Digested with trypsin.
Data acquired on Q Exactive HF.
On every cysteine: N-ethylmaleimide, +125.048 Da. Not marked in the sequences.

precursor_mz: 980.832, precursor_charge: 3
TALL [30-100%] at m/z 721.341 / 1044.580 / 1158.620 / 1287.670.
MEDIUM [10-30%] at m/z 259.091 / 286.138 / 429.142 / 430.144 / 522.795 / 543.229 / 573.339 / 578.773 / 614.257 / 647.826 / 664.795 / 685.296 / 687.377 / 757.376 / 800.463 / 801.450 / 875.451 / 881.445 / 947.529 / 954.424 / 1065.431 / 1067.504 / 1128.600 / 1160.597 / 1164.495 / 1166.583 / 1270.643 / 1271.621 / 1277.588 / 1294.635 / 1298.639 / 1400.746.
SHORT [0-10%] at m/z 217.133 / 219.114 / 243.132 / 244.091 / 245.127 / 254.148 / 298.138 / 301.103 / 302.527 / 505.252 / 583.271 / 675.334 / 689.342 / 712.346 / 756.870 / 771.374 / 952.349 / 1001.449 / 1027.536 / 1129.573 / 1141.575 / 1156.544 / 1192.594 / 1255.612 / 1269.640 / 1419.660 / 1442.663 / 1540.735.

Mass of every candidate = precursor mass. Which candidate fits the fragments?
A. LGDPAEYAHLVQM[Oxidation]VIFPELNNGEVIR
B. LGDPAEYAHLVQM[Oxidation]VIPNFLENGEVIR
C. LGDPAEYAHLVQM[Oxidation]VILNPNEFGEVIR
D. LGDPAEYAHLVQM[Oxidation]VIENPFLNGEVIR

D, namely LGDPAEYAHLVQM[Oxidation]VIENPFLNGEVIR. Ion matches (b and y): 13 for A, 13 for B, 12 for C and 18 for D.

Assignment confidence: confident
Assigned peaks:
int. PF-CO	217.133
int. IE	243.132
int. EN	244.091
int. PF	245.127
b3	286.138
int. PAE	298.138
y9²⁺	522.795
y5	573.339
b6	583.271
b12²⁺	647.826
y6	687.377
b13-H2O²⁺	712.346
b13²⁺	721.341
y7	800.463
y8	947.529
b9	954.424
y9	1044.580
b10	1067.504
y10	1158.620
b11	1166.583
y11-H2O	1269.640
y11-NH3	1270.643
y11	1287.670
b12	1294.635
y12	1400.746
b14	1540.735